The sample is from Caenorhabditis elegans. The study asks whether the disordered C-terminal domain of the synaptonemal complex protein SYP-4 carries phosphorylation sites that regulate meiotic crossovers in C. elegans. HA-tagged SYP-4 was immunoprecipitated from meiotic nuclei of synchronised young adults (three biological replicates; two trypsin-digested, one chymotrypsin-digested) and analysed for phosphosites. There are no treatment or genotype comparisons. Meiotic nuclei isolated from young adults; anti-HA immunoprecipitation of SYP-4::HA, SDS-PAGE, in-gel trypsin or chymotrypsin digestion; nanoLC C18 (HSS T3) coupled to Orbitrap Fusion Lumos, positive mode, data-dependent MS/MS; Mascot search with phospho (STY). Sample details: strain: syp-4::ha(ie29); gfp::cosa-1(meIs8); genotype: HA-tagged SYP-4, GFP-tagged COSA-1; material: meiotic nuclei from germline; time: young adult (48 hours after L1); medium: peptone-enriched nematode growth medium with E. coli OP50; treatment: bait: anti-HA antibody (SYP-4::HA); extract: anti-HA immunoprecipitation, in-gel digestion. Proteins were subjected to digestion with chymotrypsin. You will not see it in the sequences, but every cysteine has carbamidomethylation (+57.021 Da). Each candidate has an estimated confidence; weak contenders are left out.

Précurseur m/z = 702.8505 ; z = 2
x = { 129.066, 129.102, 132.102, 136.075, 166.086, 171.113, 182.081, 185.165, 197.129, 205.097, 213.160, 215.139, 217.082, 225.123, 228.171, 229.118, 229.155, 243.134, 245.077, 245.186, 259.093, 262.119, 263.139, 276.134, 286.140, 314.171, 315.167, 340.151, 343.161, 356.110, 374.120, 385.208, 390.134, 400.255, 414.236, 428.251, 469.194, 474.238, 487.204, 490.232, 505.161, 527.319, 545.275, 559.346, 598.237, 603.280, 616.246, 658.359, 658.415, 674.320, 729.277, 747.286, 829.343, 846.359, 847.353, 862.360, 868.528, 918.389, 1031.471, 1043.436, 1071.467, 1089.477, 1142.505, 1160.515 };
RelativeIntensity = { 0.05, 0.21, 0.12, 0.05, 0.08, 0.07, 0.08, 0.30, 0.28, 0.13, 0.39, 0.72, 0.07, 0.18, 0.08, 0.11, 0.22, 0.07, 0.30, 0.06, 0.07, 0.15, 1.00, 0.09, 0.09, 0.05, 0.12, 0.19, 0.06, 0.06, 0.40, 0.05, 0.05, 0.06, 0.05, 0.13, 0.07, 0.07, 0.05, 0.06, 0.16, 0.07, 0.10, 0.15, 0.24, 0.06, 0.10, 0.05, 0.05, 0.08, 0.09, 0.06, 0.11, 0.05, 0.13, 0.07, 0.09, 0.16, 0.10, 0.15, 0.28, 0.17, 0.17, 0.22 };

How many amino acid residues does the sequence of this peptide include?
12 amino acid residues.

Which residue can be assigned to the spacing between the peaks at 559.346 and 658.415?
Observed 99.069, residue mass 99.068, matched to valine (V).

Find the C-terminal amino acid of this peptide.
That is leucine or isoleucine (L/I).

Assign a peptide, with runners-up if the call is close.
EIDEEMVKDAIL
Probability: 0.99
Runners-up: none found

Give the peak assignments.
mz,ion
132.102,y1
215.139,a2
225.123,b2-H2O
243.134,b2
245.186,y2
315.167,KDA internal
340.151,b3-H2O
356.110,DEE-H2O internal
374.120,DEE internal
390.134,EEM internal
414.236,VKDA internal
428.251,KDAI internal
469.194,b4-H2O
474.238,MVKD internal
487.204,b4
505.161,DEEM internal
559.346,y5
598.237,b5-H2O
616.246,b5
658.415,y6
729.277,b6-H2O
747.286,b6
846.359,b7
1071.467,b9-H2O
1089.477,b9
1142.505,b10-H2O
1160.515,b10

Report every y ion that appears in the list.
y1, y2, y5 and y6.

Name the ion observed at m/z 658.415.
m/z 658.415 corresponds to y6, i.e. the last 6 residues (VKDAIL), charge 1+.